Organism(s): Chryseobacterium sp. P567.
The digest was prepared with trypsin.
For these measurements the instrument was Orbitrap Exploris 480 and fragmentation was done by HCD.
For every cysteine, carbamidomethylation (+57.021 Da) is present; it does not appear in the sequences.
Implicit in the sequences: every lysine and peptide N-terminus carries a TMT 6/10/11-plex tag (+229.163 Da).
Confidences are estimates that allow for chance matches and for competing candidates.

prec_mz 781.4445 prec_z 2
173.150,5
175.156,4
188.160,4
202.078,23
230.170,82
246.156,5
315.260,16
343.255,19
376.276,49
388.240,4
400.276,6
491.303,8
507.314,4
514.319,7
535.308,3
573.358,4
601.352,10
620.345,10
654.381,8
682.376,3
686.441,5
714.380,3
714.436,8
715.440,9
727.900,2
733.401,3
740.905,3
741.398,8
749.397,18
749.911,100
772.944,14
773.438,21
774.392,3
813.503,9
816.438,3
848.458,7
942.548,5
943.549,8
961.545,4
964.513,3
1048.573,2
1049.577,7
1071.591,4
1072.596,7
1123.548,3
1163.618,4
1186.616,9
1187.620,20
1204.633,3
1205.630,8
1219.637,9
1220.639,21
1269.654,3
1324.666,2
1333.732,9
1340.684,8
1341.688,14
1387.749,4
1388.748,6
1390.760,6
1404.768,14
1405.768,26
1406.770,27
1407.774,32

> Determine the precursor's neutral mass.
Multiplying (m/z − 1.00728) by 2 gives a neutral mass of 1560.874 Da.

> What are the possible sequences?
IGNSLVEEDK
Confidence: 0.99

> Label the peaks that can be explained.
tag ion at 230.170, a1 at 315.260, b1 at 343.255, y1 at 376.276, b2 at 400.276, y2 at 491.303, b3 at 514.319, a4 at 573.358, b4 at 601.352, y3 at 620.345, a5 at 686.441, b5 at 714.436, b6 at 813.503, y5 at 848.458, b7 at 942.548, y6 at 961.545, y7 at 1048.573, b8 at 1071.591, b9 at 1186.616, y9 at 1219.637

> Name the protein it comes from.
Phosphoglycerate kinase (pgk, A0AAD0YX95, Chryseobacterium indologenes), residues 234 to 243.